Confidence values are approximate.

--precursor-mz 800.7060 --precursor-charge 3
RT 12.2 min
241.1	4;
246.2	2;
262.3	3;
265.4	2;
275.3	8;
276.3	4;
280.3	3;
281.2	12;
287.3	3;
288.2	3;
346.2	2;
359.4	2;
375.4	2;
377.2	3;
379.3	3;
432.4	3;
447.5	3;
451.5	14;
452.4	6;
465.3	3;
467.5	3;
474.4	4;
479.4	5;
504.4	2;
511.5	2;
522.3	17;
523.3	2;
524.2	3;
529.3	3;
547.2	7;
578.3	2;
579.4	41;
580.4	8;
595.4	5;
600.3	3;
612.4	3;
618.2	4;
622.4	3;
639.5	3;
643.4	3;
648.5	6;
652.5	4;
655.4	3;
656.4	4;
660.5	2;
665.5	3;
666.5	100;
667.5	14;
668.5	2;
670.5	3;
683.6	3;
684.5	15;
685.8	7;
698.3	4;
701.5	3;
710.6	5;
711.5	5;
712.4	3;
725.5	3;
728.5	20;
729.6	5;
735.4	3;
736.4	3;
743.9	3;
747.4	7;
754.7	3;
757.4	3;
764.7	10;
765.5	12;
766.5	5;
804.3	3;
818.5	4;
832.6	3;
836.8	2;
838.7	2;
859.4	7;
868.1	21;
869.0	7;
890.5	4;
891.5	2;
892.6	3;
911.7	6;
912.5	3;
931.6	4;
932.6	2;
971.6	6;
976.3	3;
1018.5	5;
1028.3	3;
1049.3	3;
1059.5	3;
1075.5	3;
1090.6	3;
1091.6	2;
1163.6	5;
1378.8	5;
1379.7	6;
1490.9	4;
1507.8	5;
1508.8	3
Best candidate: (ac)-SESNSAEGSDRSEEQVSGAK(itraq8)
P(correct): 0.99
Error: -1.2 ppm
Share of listed intensity explained: 43%
Cleavages seen: 10 of 19
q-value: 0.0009
Source protein: 2-hydroxyacyl-CoA lyase 1 (Hacl1, Q8CHM7)
Protein positions: 2-21
Measured neutral mass: 2399.096 Da
Fragment matches: 346.2 -> b3; 451.5 -> y1; 522.3 -> y2; 523.3 -> y2 M+1; 547.2 -> b5; 579.4 -> y3; 580.4 -> y3 M+1; 618.2 -> b6; 666.5 -> y4; 667.5 -> y4 M+1; 765.5 -> y5; 766.5 -> y5 M+1; 804.3 -> b8; 868.1 -> b16²⁺; 1507.8 -> b14; 1508.8 -> b14 M+1

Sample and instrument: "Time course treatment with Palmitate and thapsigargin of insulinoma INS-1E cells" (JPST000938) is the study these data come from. Biological source: Rattus rattus. Conditions of this sample: material: INS-1E insulinoma cells; strain: INS-1E. The protease here was trypsin. The instrument was LTQ Orbitrap Velos, and the fragmentation method was CID. Fragments were measured at unit resolution, so match them within 0.5 m/z.